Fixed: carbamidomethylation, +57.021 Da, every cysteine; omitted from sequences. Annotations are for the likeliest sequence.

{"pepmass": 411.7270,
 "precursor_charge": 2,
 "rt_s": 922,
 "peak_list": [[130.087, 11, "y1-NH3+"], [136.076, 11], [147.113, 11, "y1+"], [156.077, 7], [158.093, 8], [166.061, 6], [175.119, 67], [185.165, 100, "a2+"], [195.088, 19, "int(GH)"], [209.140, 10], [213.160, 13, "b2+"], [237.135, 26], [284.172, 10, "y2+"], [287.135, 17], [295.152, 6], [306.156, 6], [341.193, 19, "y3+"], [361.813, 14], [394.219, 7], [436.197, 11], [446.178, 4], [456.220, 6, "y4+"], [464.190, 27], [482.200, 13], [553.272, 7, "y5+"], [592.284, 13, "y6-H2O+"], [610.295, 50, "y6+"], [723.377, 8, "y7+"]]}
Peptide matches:
1) VIGPDGHK | confident
Theoretical neutral mass: 821.4396 Da
Error: -0.1 ppm
Bonds covered: 7 of 7
Observed mass: 821.439 Da
Termini: one end was not made by the enzyme

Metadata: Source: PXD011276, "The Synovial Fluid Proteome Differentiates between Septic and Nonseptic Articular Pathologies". The sample material stems from Equus caballus. The enzyme used for digestion was trypsin. Measured on Q Exactive.